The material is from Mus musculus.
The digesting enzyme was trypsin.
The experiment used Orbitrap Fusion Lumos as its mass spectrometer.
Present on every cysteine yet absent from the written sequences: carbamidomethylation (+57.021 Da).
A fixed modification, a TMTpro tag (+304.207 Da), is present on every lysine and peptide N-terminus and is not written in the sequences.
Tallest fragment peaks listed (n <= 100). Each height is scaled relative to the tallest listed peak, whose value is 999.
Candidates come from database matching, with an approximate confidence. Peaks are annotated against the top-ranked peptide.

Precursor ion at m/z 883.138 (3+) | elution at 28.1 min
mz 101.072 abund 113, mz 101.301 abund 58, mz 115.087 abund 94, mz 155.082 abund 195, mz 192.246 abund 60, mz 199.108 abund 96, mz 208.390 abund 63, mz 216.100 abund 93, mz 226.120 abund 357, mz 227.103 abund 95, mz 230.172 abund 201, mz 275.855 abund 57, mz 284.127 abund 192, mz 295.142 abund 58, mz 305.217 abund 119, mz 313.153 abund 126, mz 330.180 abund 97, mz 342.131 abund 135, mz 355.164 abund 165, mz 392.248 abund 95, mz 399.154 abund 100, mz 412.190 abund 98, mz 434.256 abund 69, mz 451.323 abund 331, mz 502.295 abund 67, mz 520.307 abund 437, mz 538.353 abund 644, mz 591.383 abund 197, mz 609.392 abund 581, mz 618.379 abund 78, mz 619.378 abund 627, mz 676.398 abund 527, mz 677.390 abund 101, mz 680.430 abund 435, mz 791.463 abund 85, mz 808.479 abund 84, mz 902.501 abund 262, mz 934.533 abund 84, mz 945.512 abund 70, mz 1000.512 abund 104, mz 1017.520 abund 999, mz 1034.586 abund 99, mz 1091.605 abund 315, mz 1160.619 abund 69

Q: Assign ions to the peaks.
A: 101.072 immonium Q, 155.082 int. GP, 199.108 int. PE-CO, 216.100 int. QS, 226.120 int. PQ, 227.103 int. PE, 284.127 int. GPE, 295.142 int. PQS-H2O, 305.217 intact tag, 313.153 int. PQS, 342.131 int. PED, 355.164 int. PEQ, 392.248 b1, 399.154 int. GPED, 451.323 y1, 502.295 b2-H2O, 520.307 b2, 538.353 y2, 591.383 a3, 609.392 y3, 619.378 b3, 676.398 b4, 680.430 y4, 791.463 y5-NH3, 902.501 b6, 1017.520 b7, 1034.586 y7, 1091.605 y8

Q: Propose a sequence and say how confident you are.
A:
  SQVGPEDPQSQVGPEQAASK, probability 0.99

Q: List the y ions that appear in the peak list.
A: y1, y2, y3, y4, y7 and y8.

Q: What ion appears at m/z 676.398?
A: That peak, m/z 676.398, is b4: the first 4 residues (SQVG), charge 1+.

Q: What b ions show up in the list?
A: b1, b2, b3, b4, b6 and b7.